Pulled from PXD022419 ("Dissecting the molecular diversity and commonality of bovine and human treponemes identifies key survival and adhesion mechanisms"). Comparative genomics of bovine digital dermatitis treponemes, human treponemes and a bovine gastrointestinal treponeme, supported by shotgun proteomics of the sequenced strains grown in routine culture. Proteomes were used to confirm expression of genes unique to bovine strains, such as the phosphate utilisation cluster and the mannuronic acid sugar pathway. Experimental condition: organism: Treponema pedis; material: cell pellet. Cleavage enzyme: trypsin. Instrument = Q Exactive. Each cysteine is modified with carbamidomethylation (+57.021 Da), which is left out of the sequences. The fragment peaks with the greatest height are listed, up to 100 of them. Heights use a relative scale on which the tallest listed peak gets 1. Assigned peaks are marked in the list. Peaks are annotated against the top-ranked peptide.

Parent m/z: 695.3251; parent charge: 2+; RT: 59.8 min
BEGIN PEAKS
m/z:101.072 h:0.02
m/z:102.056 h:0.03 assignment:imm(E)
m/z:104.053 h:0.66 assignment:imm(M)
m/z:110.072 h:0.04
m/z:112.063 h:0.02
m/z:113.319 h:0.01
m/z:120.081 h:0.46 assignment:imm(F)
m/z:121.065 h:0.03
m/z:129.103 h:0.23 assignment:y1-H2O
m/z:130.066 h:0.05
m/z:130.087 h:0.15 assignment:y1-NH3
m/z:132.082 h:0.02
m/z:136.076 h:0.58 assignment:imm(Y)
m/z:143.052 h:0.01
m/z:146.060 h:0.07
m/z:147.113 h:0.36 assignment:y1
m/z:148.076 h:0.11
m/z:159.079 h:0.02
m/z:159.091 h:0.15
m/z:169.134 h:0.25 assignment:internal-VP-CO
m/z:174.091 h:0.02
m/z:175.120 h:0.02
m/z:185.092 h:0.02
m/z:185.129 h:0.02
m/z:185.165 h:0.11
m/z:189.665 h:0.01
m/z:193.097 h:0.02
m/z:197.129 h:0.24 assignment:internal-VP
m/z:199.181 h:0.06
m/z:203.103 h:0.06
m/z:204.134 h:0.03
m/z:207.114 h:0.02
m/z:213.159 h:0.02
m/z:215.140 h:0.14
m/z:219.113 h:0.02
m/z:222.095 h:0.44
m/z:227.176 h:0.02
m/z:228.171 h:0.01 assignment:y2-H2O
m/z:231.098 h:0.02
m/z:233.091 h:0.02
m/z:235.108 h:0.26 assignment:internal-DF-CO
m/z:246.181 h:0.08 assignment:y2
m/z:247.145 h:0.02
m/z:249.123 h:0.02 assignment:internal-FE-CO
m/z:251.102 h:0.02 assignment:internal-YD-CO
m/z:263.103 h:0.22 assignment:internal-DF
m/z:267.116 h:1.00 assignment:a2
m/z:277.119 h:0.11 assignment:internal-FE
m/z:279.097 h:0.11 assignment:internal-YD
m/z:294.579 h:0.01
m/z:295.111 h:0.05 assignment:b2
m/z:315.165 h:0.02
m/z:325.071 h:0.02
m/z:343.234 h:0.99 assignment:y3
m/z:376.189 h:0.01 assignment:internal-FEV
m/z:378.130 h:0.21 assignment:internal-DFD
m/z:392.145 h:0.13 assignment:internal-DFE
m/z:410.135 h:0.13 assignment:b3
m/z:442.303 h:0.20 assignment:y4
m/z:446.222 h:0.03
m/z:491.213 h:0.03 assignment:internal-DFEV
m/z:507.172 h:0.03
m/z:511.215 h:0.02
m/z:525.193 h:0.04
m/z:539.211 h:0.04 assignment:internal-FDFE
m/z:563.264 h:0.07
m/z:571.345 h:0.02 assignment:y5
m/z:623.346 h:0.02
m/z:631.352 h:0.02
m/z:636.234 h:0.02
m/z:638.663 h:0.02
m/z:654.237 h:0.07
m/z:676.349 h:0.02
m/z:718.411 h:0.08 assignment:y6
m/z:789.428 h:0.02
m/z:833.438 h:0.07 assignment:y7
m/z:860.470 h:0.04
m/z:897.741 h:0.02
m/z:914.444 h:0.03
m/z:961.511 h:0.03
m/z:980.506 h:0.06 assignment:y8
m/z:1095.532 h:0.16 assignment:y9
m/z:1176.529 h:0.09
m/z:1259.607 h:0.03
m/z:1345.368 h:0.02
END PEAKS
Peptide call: MYDFDFEVPVK (confident)
Precursor mass error: +2.5 ppm
Bond coverage: 9 of 10
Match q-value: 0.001
From protein: Iron-containing alcohol dehydrogenase (TPE_1963, S5ZP92)
Position in protein: 5-15
Precursor neutral mass: 1388.636 Da